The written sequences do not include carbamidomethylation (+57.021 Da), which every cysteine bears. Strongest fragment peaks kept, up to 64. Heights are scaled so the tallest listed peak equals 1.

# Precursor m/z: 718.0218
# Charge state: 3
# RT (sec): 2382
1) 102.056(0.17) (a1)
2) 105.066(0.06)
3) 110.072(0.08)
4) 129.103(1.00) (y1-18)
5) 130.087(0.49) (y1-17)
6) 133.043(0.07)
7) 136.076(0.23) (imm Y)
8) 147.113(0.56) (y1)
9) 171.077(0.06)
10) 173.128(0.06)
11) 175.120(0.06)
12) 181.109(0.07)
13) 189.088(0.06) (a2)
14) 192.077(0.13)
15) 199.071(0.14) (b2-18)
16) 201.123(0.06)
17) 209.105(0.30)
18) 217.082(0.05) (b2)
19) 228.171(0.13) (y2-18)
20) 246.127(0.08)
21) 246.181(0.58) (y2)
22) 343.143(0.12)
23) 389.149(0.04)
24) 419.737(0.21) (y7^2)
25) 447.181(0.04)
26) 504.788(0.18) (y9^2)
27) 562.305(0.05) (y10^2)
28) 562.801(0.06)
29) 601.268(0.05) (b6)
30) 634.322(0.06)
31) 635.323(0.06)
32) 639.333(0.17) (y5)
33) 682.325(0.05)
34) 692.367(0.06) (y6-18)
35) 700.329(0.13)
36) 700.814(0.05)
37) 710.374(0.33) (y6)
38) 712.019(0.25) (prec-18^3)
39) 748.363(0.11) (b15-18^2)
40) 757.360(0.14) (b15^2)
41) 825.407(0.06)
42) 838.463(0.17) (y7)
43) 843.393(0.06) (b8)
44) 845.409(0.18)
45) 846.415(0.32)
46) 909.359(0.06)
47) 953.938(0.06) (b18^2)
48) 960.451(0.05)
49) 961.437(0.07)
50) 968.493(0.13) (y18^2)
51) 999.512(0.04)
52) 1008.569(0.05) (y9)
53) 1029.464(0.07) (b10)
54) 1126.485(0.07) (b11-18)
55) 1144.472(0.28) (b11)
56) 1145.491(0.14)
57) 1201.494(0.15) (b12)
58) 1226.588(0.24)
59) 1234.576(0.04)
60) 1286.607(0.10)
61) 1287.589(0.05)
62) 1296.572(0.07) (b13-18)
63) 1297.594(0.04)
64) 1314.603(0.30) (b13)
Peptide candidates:
1. ESGNGRELGEDGLKAYTEVK, 0.99
Calculated monoisotopic mass: 2151.0444 Da
Precursor mass error: -0.4 ppm
Explained intensity: 68%
Bond coverage: 11 of 19
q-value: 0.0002
Species: Homo sapiens
Precursor neutral mass: 2151.044 Da
Residues whose order the peaks leave open: E1-S2, G3-R6, E7-L8, G9-E10, Y16-E18

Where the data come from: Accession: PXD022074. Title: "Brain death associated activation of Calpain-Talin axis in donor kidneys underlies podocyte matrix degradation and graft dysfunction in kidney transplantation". The biological material was derived from Homo sapiens. The sample: run type: fraction series; material: kidney cortex biopsy, pooled; fraction: gel slice 13. Digestion enzyme: trypsin. MS/MS acquired on Q Exactive HF.